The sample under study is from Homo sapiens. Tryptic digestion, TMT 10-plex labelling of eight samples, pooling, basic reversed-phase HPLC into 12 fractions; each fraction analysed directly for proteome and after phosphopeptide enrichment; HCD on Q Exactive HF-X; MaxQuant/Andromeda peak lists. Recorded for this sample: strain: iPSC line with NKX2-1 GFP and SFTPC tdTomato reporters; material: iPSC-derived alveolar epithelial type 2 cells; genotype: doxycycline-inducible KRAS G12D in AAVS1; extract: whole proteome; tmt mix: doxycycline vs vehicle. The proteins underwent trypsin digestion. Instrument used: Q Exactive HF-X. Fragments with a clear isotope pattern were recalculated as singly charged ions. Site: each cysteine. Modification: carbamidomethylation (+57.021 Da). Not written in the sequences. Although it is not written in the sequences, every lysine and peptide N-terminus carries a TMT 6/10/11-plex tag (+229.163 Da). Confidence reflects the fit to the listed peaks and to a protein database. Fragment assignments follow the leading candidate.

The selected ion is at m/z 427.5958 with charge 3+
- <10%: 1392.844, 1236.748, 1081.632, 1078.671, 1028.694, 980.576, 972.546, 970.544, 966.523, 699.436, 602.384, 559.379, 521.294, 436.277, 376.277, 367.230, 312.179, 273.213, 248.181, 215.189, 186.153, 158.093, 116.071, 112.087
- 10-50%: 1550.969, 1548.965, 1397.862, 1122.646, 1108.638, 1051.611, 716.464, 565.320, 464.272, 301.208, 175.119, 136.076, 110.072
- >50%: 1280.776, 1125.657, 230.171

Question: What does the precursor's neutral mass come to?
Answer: (m/z − 1.00728) × 3 = 1279.766 Da.

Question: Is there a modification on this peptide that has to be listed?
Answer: None.

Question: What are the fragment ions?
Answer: imm R-NH3 at 112.087, imm Y at 136.076, y1-NH3+ at 158.093, y1+ at 175.119, tag ion at 230.171, a1+ at 273.213, b1+ at 301.208, a2+ at 436.277, b2+ at 464.272, b3+ at 565.320, y3-NH3+ at 602.384, y4-NH3+ at 699.436, y4+ at 716.464, y6+ at 980.576, prec+ at 1280.776

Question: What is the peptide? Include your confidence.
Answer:
1. AYTPSKR (90%)